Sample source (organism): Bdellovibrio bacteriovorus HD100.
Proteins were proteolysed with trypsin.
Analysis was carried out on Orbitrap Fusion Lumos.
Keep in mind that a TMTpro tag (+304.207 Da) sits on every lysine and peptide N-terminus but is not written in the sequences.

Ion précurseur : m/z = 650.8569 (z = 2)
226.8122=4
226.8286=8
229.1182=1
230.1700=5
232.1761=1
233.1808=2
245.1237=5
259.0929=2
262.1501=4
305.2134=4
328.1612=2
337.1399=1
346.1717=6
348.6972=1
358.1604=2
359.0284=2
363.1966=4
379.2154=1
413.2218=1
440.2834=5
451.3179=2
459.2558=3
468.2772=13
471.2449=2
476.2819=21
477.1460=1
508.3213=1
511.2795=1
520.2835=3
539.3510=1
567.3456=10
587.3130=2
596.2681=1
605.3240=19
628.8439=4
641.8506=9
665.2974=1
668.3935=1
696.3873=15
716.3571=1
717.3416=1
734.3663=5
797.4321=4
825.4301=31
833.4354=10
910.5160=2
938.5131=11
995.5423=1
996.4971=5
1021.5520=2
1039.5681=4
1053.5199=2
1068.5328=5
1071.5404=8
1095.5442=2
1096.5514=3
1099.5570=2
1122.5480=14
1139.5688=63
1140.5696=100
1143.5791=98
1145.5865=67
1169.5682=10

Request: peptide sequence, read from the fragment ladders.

Neutral mass 1299.699 Da (precursor m/z 650.8569, 2+).

The y ions, taken from the C-terminus, build up from water plus a proton (19.018):
y2 262.1501: +243.1323 = a gap, perhaps R + S
y3 363.1966: +101.0465 = T
y4 476.2819: +113.0853 = L/I
y5 605.3240: +129.0421 = E
y6 734.3663: +129.0423 = E
y7 833.4354: +99.0691 = V
From: last y ion; to: whole peptide (MH+); difference: 467.27 = Y with the terminal +304.21

b ladder (N-terminus first), start = proton (1.007):
b1 468.2772: +467.2699 = Y with the terminal +304.21
b2 567.3456: +99.0684 = V
b3 696.3873: +129.0417 = E
b4 825.4301: +129.0428 = E
b5 938.5131: +113.0830 = L/I
b6 1039.5681: +101.0550 = T
From the end of the b ladder to the whole peptide (MH+, less water): 243.13 = a gap, perhaps R + S

Result: YVEELT<243.1323>, incomplete where a mass is shown. Read L as L or I.

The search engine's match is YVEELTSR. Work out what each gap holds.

243.1323: SR, 243.133 by calculation
Total: 1299.700 Da calculated, 1299.699 Da from the precursor.

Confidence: firm
Peak annotations: b4 at 825.4301, y4 at 476.2819, y5 at 605.3240, b3 at 696.3873, b1 at 468.2772, b5 at 938.5131, b2 at 567.3456, y7 at 833.4354, precursor-H2O²⁺ at 641.8506, y3-NH3 at 346.1717, y2-NH3 at 245.1237, a1 at 440.2834, y6 at 734.3663, a4 at 797.4321, tag ion at 305.2134, b6 at 1039.5681, y2 at 262.1501, y3 at 363.1966, y4-NH3 at 459.2558, internal VEE at 358.1604, b6-H2O at 1021.5520, a5 at 910.5160, internal VEEL at 471.2449, y5-H2O at 587.3130, a3 at 668.3935, a2 at 539.3510, y6-NH3 at 717.3416, y6-H2O at 716.3571